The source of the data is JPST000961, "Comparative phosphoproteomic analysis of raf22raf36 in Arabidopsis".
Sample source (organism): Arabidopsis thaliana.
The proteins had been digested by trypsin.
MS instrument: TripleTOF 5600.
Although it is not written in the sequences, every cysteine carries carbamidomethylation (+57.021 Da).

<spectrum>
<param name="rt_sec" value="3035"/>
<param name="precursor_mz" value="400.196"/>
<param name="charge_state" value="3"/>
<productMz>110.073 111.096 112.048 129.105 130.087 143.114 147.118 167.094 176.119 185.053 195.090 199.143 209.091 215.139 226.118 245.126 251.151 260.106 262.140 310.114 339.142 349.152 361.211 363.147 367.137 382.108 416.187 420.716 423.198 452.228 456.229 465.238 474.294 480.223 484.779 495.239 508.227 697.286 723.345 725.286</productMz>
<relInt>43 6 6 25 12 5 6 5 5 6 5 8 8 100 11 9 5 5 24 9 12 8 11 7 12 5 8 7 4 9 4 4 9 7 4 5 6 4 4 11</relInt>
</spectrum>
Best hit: DDKGDGHLVDK
Certainty: high, 90%
Mods: none | Formula: C49H79N15O20 | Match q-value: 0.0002 | Protein match: 6-phosphogluconate dehydrogenase, decarboxylating 2 (PGD2, Q9FWA3) | Organism: Arabidopsis thaliana | Neutral mass: 1197.566 Da | Residues the ladder does not order: D1-K3, G4-H7, D10-K11
Fragment annotation: 110.073 is imm. H, 130.087 is y1-NH3+, 262.140 is y2+, 310.114 is int. DGH, 361.211 is y3+, 363.147 is b7++, 367.137 is int. GDGH, 420.716 is y8++, 423.198 is int. DGHL, 474.294 is y4+, 725.286 is b7+